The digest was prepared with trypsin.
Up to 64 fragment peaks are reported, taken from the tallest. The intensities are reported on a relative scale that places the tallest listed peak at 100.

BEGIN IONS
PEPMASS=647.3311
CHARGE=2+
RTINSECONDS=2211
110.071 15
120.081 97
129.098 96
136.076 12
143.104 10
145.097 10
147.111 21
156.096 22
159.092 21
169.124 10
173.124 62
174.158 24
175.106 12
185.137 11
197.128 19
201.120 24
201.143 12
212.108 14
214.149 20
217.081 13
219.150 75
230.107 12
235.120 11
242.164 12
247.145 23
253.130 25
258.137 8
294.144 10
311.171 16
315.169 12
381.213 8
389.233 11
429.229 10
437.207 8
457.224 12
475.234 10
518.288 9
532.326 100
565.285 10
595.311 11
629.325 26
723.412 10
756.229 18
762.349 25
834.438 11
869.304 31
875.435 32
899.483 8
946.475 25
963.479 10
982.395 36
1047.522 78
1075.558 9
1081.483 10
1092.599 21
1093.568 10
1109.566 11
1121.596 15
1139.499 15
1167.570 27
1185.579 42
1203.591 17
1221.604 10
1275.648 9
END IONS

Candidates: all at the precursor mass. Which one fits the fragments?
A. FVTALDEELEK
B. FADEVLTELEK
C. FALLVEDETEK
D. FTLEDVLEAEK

A, namely FVTALDEELEK. Matched b and y fragment ions: 8 for A, 4 for B, 2 for C and 1 for D.

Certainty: 0.99
Fragment ions: [(120.081, "immonium F"), (147.111, "y1+"), (219.150, "a2+"), (247.145, "b2+"), (389.233, "y3+"), (518.288, "y4+"), (565.285, "y10-NH3++"), (629.325, "b6-H2O+"), (762.349, "y6+"), (875.435, "y7+"), (946.475, "y8+"), (1047.522, "y9+")]